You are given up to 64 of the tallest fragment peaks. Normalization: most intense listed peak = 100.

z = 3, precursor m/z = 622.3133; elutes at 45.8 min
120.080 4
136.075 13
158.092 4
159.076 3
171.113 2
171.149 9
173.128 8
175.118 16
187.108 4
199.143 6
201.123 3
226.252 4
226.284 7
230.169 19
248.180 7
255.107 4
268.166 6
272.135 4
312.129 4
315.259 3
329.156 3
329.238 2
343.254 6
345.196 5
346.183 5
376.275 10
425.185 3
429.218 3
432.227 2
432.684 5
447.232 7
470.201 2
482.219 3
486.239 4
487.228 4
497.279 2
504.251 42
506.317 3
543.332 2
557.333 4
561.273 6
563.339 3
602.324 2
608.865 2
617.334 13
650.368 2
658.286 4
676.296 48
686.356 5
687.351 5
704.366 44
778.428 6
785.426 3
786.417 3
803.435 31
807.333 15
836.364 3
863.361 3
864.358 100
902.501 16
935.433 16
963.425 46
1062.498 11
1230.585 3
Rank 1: (tmt)-DSEDMGVVVSLGTGNR
Probability: 99%
Calculated monoisotopic mass: 1863.9199 Da | Explained intensity: 81% | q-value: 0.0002 | Protein's organism: Homo sapiens | Residues whose order the peaks leave open: G14-N15
Fragment annotation:
158.092,y1-NH3
159.076,int(GT)
171.113,int(LG)
171.149,int(VV-CO)
173.128,int(SL-CO)
175.118,y1
187.108,int(VS)
199.143,int(VV)
201.123,int(SL)
230.169,tag ion
272.135,y2-NH3
329.156,y3-NH3
345.196,b1
346.183,y3
429.218,y4-H2O
432.227,b2
447.232,y4
486.239,y5-H2O
487.228,y5-NH3
504.251,y5
561.273,b3
617.334,y6
658.286,b4-H2O
676.296,b4
686.356,y7-H2O
704.366,y7
785.426,y8-H2O
803.435,y8
807.333,b5
836.364,a6
864.358,b6
902.501,y9
935.433,a7
963.425,b7
1062.498,b8
1230.585,b10-H2O

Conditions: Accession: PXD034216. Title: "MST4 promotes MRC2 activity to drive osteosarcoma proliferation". This one is from Homo sapiens. The sample: strain: SaOS-2; material: osteosarcoma cells; tmt mix: MST4 overexpression and empty vector control, three replicates each. Proteolysis was carried out with trypsin. Fragmentation was carried out by HCD, with Orbitrap Fusion as the instrument.